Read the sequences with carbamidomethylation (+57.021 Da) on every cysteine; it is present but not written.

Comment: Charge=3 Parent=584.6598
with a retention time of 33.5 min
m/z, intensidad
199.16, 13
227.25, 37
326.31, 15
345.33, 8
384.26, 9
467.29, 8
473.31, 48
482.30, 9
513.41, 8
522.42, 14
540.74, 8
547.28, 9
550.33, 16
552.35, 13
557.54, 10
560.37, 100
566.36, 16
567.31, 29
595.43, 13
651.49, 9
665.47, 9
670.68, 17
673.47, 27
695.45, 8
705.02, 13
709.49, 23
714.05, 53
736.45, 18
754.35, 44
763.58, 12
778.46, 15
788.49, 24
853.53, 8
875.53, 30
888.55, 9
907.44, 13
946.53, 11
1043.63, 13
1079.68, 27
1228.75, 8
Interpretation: ILVPTAGGPASDLSGAVAR
Assignment confidence: secure
Other candidates: -
Formula: C76H130N22O25 | Calculated mass: 1750.9577 Da | Precursor mass error: -0.1 ppm | Backbone bonds with an ion: 14 of 18 | Observed mass: 1750.958 Da | Stretches of unproven order: G15-A16, A18-R19
Fragment ions: 345.33 (y3) | 473.31 (y5) | 560.37 (y6) | 673.47 (y7) | 788.49 (y8) | 875.53 (y9) | 946.53 (y10) | 1043.63 (y11) | 522.42 (y11^2) | 1228.75 (y14) | 665.47 (y15^2) | 714.05 (y16^2) | 763.58 (y17^2) | 227.25 (b2) | 326.31 (b3) | 595.43 (b6) | 709.49 (b8) | 1079.68 (b12) | 540.74 (b12^2) | 754.35 (b17^2) | 513.41 (y11-18^2) | 695.45 (b16-18^2) | 199.16 (a2)

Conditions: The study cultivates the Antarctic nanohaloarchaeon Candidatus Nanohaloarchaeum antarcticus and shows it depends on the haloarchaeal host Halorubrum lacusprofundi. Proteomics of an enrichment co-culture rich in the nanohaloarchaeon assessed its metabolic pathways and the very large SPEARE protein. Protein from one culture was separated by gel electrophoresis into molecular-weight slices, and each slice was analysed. The sample: run type: fraction series; organism: Candidatus Nanohaloarchaeum antarcticus with Halorubrum lacusprofundi (enrichment co-culture); material: cells (whole cell protein extract); extract: SDS-PAGE gel slice, in-gel trypsin digest; fraction: gel slice 175-315 kDa. The digestion used trypsin. Recorded on Orbitrap Fusion Lumos. Expect fragment mass errors of up to 0.5 m/z.